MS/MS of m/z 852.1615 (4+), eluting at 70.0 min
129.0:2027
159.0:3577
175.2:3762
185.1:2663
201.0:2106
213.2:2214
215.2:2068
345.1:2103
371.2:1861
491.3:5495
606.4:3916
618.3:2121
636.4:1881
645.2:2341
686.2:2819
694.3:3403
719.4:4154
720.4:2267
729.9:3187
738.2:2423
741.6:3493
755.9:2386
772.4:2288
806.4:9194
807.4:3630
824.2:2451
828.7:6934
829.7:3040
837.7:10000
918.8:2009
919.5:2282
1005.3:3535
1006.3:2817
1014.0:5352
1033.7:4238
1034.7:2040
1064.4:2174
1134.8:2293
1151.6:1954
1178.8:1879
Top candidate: QGWLHNISSQHVSAQPDGTVTENLSLDMQGR
Conf.: 0.90
Modifications: none; Elemental formula: C143H225N45O50S; Calculated mass: 3404.6168 Da; Mass error: +0.0 ppm; Organism: Mycolicibacterium smegmatis; Measured neutral mass: 3404.617 Da; Order not shown by the fragments: Q1-Q10, A14-Q15, P16-E22, M28-G30
Identified fragments:
129.0:2027 unassigned
159.0:3577 immonium W
175.2:3762 y(1)
185.1:2663 unassigned
201.0:2106 unassigned
213.2:2214 unassigned
215.2:2068 y(2)-NH3
345.1:2103 unassigned
371.2:1861 unassigned
491.3:5495 y(4)
606.4:3916 y(5)
618.3:2121 unassigned
636.4:1881 unassigned
645.2:2341 b(11)++
686.2:2819 unassigned
694.3:3403 b(12)++
719.4:4154 y(6)
720.4:2267 y(6) 13C
729.9:3187 unassigned
738.2:2423 b(13)++
741.6:3493 unassigned
755.9:2386 unassigned
772.4:2288 unassigned
806.4:9194 y(7)
807.4:3630 y(7) 13C
824.2:2451 unassigned
828.7:6934 unassigned
829.7:3040 unassigned
837.7:10000 b(15)++
918.8:2009 unassigned
919.5:2282 y(8)
1005.3:3535 unassigned
1006.3:2817 unassigned
1014.0:5352 unassigned
1033.7:4238 y(9)
1034.7:2040 y(9) 13C
1064.4:2174 unassigned
1134.8:2293 unassigned
1151.6:1954 b(10)
1178.8:1879 unassigned

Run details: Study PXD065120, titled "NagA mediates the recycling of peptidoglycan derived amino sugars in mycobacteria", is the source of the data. The sample derives from Mycolicibacterium smegmatis. The sample: material: whole cells; medium: Middlebrook 7H9; time: mid-exponential phase (OD600 0.8); genotype: wild type. The digestion used trypsin. The experiment used Orbitrap Fusion as its mass spectrometer. Low-resolution MS/MS; allow 0.5 m/z on fragment masses.